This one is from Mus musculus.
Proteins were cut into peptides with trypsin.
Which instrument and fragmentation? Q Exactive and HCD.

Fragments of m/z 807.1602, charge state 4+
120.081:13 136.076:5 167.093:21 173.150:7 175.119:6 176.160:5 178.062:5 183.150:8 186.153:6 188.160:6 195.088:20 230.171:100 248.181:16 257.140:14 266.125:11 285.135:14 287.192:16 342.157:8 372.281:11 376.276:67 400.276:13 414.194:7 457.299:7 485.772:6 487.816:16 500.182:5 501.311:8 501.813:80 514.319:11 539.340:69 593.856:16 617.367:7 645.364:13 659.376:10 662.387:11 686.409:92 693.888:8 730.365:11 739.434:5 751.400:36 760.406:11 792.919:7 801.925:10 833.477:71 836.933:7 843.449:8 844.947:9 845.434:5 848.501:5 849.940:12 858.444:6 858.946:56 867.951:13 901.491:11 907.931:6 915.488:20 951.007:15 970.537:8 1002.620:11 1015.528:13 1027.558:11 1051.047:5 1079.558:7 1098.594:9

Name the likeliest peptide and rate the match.
(+229.16)-GIGGMK(+229.16)PSMS(+79.97)DTNLAEAGHFFYK(+229.16)
Posterior probability: 90%
Other possibilities: (+229.16)-GIGGMK(+229.16)PSMSDT(+79.97)NLAEAGHFFYK(+229.16) [5%]
Localization is not certain.

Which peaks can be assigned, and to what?
120.08: immonium F; 136.08: immonium Y; 167.09: int(GH-CO); 195.09: int(GH); 230.17: intact tag; 257.14: int(HF-CO); 266.13: int(AGH); 285.14: int(HF); 287.19: b1+; 342.16: int(GHF); 372.28: a2+; 376.28: y1+; 400.28: b2+; 457.30: b3+; 485.77: y5++; 501.81: b6++; 514.32: b4+; 539.34: y2+; 593.86: b8++; 617.37: a5+; 645.36: b5+; 659.38: b9++; 686.41: y3+; 693.89: b10-H3PO4++; 751.40: b11-H3PO4++; 801.93: b12-H3PO4++; 833.48: y4+; 858.95: b13-H3PO4++; 907.93: b13++; 915.49: b14-H3PO4++; 951.01: b15-H3PO4++; 970.54: y5+; 1002.62: b6+; 1015.53: b16-H3PO4++; 1027.56: y6+; 1051.05: b17-H3PO4++; 1079.56: b18-H3PO4++; 1098.59: y7+